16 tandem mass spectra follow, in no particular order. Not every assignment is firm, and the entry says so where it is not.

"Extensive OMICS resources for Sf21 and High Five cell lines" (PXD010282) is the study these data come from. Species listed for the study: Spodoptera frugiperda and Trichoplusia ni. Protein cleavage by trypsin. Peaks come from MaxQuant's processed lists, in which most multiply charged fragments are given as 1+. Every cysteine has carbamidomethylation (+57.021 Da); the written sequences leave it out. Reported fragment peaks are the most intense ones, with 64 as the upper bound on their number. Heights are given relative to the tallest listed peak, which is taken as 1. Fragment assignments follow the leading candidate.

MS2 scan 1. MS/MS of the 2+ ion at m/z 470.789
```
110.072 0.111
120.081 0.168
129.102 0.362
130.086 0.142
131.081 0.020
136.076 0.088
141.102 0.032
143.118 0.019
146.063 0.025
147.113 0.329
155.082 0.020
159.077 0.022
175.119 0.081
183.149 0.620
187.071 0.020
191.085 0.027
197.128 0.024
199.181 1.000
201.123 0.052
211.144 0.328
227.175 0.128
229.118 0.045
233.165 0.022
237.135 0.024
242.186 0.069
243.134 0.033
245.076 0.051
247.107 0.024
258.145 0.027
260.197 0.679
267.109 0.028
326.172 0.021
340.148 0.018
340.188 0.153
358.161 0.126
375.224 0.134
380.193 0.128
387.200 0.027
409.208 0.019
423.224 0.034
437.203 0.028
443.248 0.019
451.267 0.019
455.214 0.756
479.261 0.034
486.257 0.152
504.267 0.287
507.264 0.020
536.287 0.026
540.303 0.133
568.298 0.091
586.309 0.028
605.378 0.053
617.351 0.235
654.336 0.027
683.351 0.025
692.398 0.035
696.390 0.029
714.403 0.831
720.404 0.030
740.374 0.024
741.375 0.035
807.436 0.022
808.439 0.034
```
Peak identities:
129.10	y1-H2O
130.09	y1-NH3
147.11	y1
183.15	int. IP-CO
199.18	a2
201.12	int. DL-CO
211.14	int. IP
227.18	b2
229.12	int. DL
242.19	y2-H2O
243.13	int. IE
245.08	int. ED
260.20	y2
340.15	int. IED-H2O
340.19	int. PIE
358.16	int. IED
375.22	y3
455.21	int. PIED
486.26	y4-H2O
504.27	y4
568.30	int. PIEDL
617.35	y5
696.39	y6-H2O
714.40	y6
Proposed peptide: LIPIEDLK
Confidence in the match: very likely, 95%
Runners-up: none
Share of listed intensity explained: 81%
Cleavages seen: 6 of 7
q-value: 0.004

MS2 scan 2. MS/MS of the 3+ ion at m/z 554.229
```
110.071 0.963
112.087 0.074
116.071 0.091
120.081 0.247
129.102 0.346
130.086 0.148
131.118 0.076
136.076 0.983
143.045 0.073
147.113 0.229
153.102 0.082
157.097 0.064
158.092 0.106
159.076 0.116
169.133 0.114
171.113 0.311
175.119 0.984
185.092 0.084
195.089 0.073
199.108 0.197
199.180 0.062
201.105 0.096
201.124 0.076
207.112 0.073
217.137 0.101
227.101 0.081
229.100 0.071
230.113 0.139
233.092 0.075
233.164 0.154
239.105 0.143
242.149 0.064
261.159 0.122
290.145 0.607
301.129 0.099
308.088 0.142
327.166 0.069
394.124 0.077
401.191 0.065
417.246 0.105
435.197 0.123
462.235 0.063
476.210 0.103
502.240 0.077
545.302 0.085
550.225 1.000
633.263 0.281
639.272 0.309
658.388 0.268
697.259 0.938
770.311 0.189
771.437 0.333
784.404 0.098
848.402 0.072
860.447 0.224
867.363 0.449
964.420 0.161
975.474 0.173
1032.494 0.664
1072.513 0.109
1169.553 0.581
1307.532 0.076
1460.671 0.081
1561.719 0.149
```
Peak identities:
112.09	Imm-R-NH3
136.08	Imm-Y
158.09	y1-NH3
175.12	y1
201.11	int. PM-CO
229.10	int. PM
290.15	y2
394.12	int. YDD
435.20	b3
476.21	y4
550.23	b4
633.26	b5-CH4SO
639.27	y5
697.26	b5
770.31	y6
867.36	y7
964.42	y8
1307.53	b11-CH4SO
Proposed peptide: RYDDM[Oxidation]PPMYADDR
Confidence in the match: near certain, 99%
Runners-up: none
Share of listed intensity explained: 46%
Cleavages seen: 9 of 12
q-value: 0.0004

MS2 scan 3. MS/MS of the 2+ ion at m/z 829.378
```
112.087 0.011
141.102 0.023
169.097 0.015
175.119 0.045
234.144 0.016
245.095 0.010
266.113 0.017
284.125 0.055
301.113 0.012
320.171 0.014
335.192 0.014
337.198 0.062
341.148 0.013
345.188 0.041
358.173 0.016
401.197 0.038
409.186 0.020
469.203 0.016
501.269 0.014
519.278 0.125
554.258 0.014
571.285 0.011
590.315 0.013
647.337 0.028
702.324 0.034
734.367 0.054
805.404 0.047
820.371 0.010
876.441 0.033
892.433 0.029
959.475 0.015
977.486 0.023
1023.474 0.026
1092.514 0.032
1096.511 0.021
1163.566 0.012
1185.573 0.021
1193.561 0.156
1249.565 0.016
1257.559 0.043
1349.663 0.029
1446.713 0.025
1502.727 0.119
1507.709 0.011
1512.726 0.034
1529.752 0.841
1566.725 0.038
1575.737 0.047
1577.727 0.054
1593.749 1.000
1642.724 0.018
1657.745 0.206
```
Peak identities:
112.09	Imm-R-NH3
175.12	y1
245.10	b2
337.20	b3-CH4SO
345.19	y3-CH4SO
401.20	b3
409.19	y3
571.29	y5-CH4SO
702.32	y6-CH4SO
820.37	precursor-H2O(2+)
892.43	b8
959.48	b9-CH4SO
1023.47	b9
1096.51	y10-CH4SO
1185.57	b11-CH4SO
1193.56	y11-CH4SO
1249.57	b11
1257.56	y11
1349.66	y12-CH4SO
1446.71	y13-CH4SO
1657.75	precursor
Proposed peptide: M[Oxidation]PRPPPAEMPESM[Oxidation]R
Confidence in the match: very likely, 90%
Runners-up: none
Share of listed intensity explained: 24%
Cleavages seen: 6 of 13
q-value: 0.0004

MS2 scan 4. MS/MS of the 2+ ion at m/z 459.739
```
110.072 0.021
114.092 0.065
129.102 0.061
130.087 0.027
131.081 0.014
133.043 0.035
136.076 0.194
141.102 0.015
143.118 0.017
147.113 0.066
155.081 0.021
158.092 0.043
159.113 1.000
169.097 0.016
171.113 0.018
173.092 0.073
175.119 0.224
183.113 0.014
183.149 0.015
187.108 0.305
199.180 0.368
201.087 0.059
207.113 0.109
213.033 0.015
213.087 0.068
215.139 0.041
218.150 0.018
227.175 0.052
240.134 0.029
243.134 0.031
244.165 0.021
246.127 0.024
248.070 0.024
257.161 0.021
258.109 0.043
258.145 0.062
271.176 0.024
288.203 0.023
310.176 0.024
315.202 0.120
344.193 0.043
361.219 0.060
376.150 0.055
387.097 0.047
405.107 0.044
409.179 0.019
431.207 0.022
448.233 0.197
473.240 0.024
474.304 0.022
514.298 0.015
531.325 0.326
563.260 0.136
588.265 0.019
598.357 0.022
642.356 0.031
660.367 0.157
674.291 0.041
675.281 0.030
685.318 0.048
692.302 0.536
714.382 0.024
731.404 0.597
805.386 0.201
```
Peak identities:
133.04	Imm-C(cam)
158.09	y1-NH3
175.12	y1
199.18	a2
227.18	b2
271.18	y2-NH3
288.20	y2
387.10	int. EDC-H2O
405.11	int. EDC
431.21	y3-NH3
448.23	y3
563.26	y4
674.29	y5-H2O
675.28	y5-NH3
692.30	y5
805.39	y6
Proposed peptide: IIEDCIR
Confidence in the match: near certain, 98%
Runners-up: none
Share of listed intensity explained: 33%
Cleavages seen: 6 of 6
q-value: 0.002

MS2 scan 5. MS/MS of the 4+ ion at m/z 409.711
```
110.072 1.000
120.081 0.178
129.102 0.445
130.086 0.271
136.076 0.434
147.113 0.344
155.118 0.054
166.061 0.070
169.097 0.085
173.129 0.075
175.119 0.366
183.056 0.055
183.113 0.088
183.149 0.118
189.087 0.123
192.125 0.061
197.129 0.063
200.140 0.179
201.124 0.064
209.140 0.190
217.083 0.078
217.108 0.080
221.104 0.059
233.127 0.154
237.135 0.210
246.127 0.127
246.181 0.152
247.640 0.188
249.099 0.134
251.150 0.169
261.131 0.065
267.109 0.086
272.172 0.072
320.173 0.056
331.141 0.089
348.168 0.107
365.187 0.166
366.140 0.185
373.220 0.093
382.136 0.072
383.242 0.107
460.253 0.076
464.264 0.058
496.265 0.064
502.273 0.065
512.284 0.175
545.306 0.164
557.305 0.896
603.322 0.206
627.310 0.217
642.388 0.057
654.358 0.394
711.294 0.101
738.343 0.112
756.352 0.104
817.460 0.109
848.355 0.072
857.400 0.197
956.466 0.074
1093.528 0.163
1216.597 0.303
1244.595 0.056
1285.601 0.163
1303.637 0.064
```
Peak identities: nothing assigned
Proposed peptide: no reliable match

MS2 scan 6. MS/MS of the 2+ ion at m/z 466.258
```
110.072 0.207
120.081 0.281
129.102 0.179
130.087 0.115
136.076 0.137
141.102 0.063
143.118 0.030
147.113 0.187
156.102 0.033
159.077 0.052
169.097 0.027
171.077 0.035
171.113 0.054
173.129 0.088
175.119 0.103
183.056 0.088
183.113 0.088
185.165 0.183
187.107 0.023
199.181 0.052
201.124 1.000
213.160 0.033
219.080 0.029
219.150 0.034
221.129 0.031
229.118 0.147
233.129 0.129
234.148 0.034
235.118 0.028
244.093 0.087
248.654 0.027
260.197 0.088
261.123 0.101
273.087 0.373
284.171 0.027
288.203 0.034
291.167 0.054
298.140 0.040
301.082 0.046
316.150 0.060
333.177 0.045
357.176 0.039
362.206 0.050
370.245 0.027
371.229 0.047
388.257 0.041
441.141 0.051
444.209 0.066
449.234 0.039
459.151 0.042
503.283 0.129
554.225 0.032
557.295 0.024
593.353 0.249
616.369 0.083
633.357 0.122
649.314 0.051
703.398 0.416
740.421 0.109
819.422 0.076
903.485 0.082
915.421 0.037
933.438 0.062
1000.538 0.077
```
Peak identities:
129.10	y1-H2O
130.09	y1-NH3
147.11	y1
201.12	a2
229.12	b2
260.20	y2
298.14	b3-H2O
316.15	b3
357.18	int. LDQ
370.25	y3-H2O
371.23	y3-NH3
388.26	y3
444.21	int. SLDQ
503.28	y4
616.37	y5
703.40	y6
Proposed peptide: DLSLDQLK
Confidence in the match: very likely, 95%
Runners-up: none
Share of listed intensity explained: 41%
Cleavages seen: 6 of 7
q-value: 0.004

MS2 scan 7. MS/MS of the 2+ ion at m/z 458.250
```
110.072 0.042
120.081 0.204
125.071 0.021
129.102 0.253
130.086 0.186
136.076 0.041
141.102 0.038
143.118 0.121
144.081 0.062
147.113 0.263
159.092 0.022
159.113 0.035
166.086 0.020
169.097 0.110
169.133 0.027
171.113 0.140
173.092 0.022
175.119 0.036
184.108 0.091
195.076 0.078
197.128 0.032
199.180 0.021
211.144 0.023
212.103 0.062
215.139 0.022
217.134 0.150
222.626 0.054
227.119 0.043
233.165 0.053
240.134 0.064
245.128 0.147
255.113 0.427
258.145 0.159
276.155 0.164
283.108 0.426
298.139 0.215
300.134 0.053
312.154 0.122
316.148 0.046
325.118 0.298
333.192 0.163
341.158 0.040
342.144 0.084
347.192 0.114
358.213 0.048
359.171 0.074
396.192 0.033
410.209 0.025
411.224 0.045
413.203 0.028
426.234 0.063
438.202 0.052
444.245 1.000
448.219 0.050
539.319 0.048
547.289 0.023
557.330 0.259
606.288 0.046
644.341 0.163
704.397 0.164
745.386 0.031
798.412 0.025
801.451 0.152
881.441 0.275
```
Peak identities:
120.08	Imm-F
129.10	y1-H2O
130.09	y1-NH3
141.10	int. PA-CO
147.11	y1
169.10	int. PA
184.11	a2
195.08	b2-NH3
211.14	int. LP
212.10	b2
217.13	int. PF-CO
222.63	y4(2+)
245.13	int. PF
258.15	y2-H2O
276.16	y2
298.14	int. PAE
341.16	b3-H2O
342.14	b3-NH3
347.19	y3
358.21	int. PFL
359.17	b3
411.22	int. LPAE
426.23	y4-H2O
444.25	y4
539.32	y5-H2O
557.33	y5
704.40	y6
801.45	y7
Proposed peptide: NPFLPAEK
Confidence in the match: near certain, 98%
Runners-up: none
Share of listed intensity explained: 58%
Cleavages seen: 7 of 7
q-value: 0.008

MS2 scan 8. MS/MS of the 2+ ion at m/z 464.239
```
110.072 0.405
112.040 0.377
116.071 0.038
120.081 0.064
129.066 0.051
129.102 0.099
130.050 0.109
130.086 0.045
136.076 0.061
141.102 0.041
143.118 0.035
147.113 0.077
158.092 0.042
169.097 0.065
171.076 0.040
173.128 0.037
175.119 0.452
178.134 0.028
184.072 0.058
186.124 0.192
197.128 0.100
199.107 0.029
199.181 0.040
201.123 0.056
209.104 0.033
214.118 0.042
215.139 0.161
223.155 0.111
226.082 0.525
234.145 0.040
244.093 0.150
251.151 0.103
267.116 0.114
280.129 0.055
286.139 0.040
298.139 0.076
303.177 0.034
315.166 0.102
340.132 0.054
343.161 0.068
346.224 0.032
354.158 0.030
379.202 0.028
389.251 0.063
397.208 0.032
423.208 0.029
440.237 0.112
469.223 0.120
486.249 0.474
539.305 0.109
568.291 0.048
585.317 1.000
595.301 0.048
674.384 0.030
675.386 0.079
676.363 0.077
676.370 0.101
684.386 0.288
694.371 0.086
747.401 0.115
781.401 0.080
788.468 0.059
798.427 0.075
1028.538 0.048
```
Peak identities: nothing assigned
Proposed peptide: unidentified

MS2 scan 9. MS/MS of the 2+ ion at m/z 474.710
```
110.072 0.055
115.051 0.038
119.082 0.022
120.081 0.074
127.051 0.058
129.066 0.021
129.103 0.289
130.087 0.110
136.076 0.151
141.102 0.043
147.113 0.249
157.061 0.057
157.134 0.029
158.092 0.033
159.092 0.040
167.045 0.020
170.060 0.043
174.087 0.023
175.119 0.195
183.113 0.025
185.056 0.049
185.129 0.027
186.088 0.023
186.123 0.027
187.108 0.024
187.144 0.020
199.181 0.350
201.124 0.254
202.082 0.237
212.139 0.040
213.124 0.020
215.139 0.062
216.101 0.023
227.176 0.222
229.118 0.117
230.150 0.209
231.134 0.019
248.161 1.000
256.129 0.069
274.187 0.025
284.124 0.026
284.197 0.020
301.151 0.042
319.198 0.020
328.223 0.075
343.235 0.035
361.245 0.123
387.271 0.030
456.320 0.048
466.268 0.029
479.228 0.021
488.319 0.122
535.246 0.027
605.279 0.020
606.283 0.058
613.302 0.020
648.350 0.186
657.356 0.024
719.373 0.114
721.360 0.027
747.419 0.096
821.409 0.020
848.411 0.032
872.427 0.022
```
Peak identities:
120.08	Imm-F
129.10	y1-H2O
130.09	y1-NH3
136.08	Imm-Y
147.11	y1
230.15	y2-H2O
231.13	y2-NH3
248.16	y2
319.20	y3
466.27	y4
613.30	y5
Proposed peptide: GDYM[Oxidation]FATK
Confidence in the match: very likely, 90%
Runners-up: none
Share of listed intensity explained: 39%
Cleavages seen: 5 of 7
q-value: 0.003

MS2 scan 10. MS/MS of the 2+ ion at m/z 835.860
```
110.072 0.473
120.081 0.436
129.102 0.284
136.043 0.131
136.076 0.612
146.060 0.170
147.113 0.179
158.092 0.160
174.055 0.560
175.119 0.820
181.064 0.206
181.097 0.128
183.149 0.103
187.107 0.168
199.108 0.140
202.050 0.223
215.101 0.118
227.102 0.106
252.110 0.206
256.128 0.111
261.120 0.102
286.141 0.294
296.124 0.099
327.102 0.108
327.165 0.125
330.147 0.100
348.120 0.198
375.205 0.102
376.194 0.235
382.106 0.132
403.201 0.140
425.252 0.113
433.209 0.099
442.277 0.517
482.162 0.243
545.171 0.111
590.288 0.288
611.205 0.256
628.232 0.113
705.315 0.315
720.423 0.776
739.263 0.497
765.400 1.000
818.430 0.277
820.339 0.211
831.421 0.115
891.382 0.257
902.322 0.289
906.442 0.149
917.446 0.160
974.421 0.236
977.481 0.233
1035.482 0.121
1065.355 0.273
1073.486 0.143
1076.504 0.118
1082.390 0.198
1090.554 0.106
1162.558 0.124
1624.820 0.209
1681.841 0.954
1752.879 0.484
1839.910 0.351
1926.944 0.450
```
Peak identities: nothing assigned
Proposed peptide: none found

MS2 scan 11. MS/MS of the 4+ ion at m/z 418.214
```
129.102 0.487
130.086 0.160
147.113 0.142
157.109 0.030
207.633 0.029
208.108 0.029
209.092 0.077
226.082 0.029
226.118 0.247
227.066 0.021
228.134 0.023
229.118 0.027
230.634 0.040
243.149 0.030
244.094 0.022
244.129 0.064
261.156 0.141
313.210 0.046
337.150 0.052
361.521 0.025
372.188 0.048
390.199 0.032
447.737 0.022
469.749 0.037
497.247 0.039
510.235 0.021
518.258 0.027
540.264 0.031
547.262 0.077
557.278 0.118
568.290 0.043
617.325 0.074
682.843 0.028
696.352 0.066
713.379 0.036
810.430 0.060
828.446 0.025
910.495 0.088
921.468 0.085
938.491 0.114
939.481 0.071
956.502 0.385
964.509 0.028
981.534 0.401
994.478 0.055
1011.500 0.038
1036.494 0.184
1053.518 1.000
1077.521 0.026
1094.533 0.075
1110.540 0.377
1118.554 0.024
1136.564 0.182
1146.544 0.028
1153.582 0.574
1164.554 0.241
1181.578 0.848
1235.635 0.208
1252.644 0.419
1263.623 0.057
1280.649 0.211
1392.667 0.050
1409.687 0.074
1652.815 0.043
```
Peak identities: nothing assigned
Proposed peptide: unknown

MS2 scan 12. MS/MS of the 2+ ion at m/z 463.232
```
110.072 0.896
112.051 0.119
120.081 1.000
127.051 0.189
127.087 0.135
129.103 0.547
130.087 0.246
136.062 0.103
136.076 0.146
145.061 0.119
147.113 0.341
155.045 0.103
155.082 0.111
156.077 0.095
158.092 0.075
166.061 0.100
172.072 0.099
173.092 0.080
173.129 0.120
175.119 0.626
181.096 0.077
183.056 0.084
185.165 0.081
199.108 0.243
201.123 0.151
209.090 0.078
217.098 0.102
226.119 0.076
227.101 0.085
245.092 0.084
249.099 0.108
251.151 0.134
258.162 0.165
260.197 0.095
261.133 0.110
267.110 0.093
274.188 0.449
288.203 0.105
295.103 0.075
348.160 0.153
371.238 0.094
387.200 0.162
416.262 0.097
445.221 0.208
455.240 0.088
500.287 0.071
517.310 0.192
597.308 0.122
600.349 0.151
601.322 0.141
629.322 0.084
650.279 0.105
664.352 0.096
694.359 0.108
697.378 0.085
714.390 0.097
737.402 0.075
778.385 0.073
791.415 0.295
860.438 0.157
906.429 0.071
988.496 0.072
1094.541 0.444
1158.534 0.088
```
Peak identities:
120.08	Imm-F
158.09	y1-NH3
175.12	y1
245.09	b2-NH3
288.20	y2
416.26	y3
500.29	y4-NH3
517.31	y4
600.35	y5-CH4SO
664.35	y5
714.39	y6-CH4SO
778.39	y6
Proposed peptide: FNM[Oxidation]TQIR
Confidence in the match: very likely, 95%
Runners-up: none
Share of listed intensity explained: 24%
Cleavages seen: 6 of 6
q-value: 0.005

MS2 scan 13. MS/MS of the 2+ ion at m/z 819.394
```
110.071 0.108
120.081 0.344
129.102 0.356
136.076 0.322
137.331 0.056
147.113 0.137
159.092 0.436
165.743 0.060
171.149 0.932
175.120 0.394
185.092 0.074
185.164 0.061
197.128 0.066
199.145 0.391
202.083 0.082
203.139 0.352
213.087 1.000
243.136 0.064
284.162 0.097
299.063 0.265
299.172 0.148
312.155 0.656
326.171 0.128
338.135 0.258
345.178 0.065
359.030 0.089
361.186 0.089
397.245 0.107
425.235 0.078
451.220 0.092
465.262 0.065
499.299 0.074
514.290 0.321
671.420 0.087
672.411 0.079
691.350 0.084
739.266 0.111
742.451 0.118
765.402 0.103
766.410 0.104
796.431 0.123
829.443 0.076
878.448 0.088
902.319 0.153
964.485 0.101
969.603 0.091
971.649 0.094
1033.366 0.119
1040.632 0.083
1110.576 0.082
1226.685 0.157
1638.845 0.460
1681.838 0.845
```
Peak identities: nothing assigned
Proposed peptide: no peptide assigned

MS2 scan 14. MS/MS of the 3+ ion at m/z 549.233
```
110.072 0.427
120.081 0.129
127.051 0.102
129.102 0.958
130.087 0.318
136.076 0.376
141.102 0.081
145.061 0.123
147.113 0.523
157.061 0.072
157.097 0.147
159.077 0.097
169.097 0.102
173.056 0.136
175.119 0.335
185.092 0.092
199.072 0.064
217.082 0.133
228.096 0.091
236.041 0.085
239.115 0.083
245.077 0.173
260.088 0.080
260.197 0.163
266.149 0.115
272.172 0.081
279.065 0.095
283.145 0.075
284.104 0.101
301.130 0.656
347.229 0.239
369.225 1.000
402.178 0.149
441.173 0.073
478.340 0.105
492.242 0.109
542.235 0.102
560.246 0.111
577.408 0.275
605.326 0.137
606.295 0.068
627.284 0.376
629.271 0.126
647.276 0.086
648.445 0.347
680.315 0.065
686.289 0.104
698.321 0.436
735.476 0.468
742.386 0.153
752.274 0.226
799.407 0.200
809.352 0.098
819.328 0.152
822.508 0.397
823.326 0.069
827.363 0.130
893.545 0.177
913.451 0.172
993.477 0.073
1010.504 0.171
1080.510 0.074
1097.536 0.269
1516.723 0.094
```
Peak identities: nothing assigned
Proposed peptide: no confident match

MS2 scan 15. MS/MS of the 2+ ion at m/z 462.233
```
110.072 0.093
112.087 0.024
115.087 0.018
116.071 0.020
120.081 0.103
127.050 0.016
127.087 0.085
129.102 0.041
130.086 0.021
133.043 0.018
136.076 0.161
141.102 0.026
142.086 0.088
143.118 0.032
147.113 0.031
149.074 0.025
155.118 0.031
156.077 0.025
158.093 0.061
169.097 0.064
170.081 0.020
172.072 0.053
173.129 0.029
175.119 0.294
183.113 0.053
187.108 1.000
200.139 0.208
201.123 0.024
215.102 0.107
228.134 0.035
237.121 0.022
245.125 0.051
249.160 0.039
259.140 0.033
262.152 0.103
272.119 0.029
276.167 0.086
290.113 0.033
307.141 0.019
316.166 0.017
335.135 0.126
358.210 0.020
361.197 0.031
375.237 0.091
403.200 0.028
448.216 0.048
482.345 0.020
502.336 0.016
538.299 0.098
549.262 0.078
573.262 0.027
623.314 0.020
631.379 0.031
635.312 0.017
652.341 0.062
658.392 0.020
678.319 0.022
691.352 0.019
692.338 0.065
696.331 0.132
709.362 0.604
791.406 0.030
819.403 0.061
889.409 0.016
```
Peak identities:
112.09	Imm-R-NH3
136.08	Imm-Y
158.09	y1-NH3
172.07	int. GN
173.13	int. IS-CO
175.12	y1
183.11	int. IS-H2O
187.11	a2
201.12	int. IS
215.10	b2
245.13	y2-NH3
262.15	y2
335.14	int. GNY
358.21	y3-NH3
375.24	y3
448.22	int. GNYI
538.30	y4
635.31	y5-NH3
652.34	y5
691.35	y6-H2O
692.34	y6-NH3
709.36	y6
791.41	y7-NH3
Proposed peptide: DVGNYISR
Confidence in the match: near certain, 98%
Runners-up: none
Share of listed intensity explained: 64%
Cleavages seen: 6 of 7
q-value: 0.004

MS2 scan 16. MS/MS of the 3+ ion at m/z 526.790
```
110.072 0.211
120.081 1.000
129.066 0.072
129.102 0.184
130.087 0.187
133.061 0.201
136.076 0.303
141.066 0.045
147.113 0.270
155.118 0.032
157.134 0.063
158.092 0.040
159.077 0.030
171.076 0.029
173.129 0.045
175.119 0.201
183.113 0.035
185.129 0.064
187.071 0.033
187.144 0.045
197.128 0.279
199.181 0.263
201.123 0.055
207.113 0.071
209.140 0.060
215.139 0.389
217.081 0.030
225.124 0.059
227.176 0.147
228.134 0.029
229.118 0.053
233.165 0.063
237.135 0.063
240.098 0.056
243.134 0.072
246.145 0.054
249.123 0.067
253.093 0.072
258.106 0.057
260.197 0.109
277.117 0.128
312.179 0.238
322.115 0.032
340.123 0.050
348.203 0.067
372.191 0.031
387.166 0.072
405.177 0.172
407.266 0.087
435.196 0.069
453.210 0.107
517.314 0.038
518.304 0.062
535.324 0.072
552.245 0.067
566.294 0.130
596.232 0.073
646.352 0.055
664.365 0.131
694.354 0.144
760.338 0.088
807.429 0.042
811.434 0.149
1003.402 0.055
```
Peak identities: nothing assigned
Proposed peptide: no reliable match